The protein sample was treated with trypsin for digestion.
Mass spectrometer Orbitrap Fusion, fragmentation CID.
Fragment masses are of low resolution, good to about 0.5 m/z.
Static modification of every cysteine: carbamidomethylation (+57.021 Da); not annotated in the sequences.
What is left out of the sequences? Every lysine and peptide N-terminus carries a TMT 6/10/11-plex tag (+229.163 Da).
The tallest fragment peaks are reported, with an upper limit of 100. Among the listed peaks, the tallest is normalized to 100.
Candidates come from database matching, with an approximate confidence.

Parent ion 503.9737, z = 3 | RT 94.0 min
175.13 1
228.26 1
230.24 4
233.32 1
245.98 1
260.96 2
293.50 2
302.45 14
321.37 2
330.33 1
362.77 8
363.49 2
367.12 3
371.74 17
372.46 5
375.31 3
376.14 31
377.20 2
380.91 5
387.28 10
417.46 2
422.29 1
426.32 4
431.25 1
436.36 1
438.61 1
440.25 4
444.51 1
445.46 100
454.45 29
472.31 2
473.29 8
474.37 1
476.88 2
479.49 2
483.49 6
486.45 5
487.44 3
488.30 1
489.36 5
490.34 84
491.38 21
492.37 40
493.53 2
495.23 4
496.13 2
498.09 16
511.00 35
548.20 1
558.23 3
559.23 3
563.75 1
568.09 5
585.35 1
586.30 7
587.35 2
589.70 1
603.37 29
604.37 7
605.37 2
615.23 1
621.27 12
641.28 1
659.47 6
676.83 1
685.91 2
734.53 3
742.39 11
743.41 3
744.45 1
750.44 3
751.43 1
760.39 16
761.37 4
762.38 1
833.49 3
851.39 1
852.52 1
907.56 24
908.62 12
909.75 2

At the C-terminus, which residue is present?
K = lysine.

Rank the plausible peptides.
TGVATTFINK
Match confidence: 99%

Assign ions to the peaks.
y1+ = 376.14, y2+ = 490.34, y3+ = 603.37, y3++ = 302.45, y4+ = 750.44, y5++ = 426.32, y6++ = 476.88, b5+ = 659.47, b6+ = 760.39, b6++ = 380.91, b7+ = 907.56, b7++ = 454.45, b8++ = 511.00, y2-NH3+ = 473.29, y5-H2O+ = 833.49, b6-H2O+ = 742.39, b6-H2O++ = 371.74, b7-H2O++ = 445.46, p-H2O+++ = 498.09, y1+ 13C = 377.20, y2-NH3+ 13C = 474.37, y2+ 13C = 491.38, y3+ 13C = 604.37, b6-H2O+ 13C = 743.41, y4+ 13C = 751.43, b6+ 13C = 761.37, b7+ 13C = 908.62

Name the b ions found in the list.
b5, b6, b7 and b8.